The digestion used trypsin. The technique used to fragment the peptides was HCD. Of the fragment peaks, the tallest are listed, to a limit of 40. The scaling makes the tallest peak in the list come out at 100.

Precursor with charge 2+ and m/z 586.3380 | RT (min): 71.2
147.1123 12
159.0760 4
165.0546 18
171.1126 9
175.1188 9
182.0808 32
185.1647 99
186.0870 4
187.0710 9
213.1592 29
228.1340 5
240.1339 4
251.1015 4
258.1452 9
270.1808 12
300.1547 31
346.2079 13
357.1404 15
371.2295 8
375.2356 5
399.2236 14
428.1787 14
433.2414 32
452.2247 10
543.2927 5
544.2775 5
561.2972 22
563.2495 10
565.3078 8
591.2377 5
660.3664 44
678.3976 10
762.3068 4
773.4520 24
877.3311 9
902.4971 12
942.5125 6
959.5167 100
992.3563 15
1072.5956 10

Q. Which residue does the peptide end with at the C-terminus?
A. Lysine [K].

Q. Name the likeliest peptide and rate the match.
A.
1. VLGEIVQSAQK, secure

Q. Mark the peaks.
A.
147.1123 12 y1
159.0760 4 int(SA)
165.0546 18 ?
171.1126 9 int(LG)
175.1188 9 ?
182.0808 32 ?
185.1647 99 a2
186.0870 4 ?
187.0710 9 int(GE)
213.1592 29 b2
228.1340 5 int(VQ)
240.1339 4 ?
251.1015 4 ?
258.1452 9 y2-NH3
270.1808 12 b3
300.1547 31 int(LGE)
346.2079 13 y3
357.1404 15 ?
371.2295 8 a4
375.2356 5 ?
399.2236 14 b4
428.1787 14 ?
433.2414 32 y4
452.2247 10 ?
543.2927 5 y5-H2O
544.2775 5 y5-NH3
561.2972 22 y5
563.2495 10 ?
565.3078 8 ?
591.2377 5 ?
660.3664 44 y6
678.3976 10 ?
762.3068 4 ?
773.4520 24 y7
877.3311 9 ?
902.4971 12 y8
942.5125 6 ?
959.5167 100 y9
992.3563 15 ?
1072.5956 10 y10
Apparently also in the isolation window: APGSDYGNDDY, charge 2, m/z 587.22; its peaks: y1 182.0808, b5 428.1787, b6 591.2377, b8 762.3068, b9 877.3311, b10 992.3563